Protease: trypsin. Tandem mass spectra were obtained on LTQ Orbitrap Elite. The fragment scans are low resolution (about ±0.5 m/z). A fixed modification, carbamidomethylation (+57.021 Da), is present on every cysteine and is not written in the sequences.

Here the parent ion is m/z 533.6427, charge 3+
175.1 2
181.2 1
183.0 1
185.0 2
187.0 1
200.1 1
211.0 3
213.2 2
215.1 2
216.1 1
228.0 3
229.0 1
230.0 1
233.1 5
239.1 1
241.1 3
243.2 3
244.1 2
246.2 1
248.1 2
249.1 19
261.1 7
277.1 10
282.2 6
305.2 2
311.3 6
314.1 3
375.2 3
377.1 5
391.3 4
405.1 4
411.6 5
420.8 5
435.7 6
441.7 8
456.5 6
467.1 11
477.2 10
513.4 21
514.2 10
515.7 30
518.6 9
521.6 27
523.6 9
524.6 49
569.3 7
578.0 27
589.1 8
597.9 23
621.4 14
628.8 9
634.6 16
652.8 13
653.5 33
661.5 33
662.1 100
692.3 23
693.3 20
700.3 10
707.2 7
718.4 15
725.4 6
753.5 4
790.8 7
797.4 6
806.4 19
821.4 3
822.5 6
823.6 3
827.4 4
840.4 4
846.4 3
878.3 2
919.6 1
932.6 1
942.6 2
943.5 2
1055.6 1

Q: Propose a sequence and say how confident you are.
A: YLQQLAEK(+4)PLETR(+6)
Posterior probability: 0.99

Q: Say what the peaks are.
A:
| m/z | ion |
|---|---|
| 249.1 | a(2) |
| 277.1 | b(2) |
| 282.2 | y(2) |
| 311.3 | y(5)^2+ |
| 405.1 | b(3) |
| 477.2 | y(8)^2+ |
| 524.6 | y(4) |
| 597.9 | y(10)^2+ |
| 621.4 | y(5) |
| 662.1 | y(11)^2+ |
| 718.4 | y(12)^2+ |
| 753.5 | y(6) |
| 846.4 | b(7) |

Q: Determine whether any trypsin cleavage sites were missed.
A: None were missed.

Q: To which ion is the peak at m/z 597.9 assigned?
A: At m/z 597.9: y(10)^2+, corresponding to the last 10 residues (QLAEKPLETR), charge 2+.

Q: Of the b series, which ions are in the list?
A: b2, b3 and b7.

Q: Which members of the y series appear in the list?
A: y2, y4, y5, y6, y8, y10, y11 and y12.